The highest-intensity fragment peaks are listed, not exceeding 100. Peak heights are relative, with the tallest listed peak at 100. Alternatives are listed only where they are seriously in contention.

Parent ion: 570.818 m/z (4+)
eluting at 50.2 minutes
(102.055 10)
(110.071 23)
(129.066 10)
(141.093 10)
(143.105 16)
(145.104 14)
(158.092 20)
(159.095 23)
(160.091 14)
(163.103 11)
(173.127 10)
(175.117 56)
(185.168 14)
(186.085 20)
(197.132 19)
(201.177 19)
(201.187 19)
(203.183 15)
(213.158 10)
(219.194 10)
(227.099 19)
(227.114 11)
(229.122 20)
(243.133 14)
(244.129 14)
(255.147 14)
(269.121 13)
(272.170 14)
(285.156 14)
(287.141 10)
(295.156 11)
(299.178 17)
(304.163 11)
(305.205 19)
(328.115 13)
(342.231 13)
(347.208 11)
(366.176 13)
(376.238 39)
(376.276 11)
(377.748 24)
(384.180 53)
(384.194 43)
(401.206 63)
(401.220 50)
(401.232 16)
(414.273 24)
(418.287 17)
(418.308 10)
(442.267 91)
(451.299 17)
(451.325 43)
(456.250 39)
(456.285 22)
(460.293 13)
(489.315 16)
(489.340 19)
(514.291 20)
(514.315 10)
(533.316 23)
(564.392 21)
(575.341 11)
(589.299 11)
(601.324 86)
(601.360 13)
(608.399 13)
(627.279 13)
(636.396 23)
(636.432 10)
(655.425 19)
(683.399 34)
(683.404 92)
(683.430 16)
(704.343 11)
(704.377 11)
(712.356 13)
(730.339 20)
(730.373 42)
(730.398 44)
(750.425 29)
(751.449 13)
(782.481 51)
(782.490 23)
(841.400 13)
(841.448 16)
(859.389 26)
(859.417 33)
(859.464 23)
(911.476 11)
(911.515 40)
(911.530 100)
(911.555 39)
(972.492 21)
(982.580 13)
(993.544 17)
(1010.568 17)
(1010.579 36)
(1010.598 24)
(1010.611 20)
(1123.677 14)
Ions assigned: 911.530 = b5; 683.404 = b3; 442.267 = b1; 601.324 = y5; 175.117 = y1; 782.481 = b4; 401.220 = y3; 384.194 = y3-NH3; 730.373 = y6; 859.417 = y7; 1010.598 = b6; 414.273 = a1; 110.071 = imm H; 972.492 = y8; 514.291 = y4; 158.092 = y1-NH3; 655.425 = a3; 1123.677 = b7; 712.356 = y6-H2O; 841.400 = y7-H2O; 304.163 = y2; 911.476 = y16-NH3++; 102.055 = imm E
Putative IDs:
1) [iTRAQ8plex]-HQLVEVIGQLEESLPER: 0.99
Chemical formula: C93[13C]7H166N27[15N]O32; Theoretical neutral mass: 2279.2428 Da; Intensity explained: 37%; Cleavages seen: 14 of 16; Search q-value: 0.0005; Organism: Felis catus; Residues the ladder does not order: Q2-L3, G8-Q9

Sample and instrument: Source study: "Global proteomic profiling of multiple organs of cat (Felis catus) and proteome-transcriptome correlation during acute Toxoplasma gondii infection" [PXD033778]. The sample analysed here came from Felis catus. Conditions of this sample: time: 7 days post-infection. Protein digestion was performed with trypsin. Instrument: TripleTOF 5600.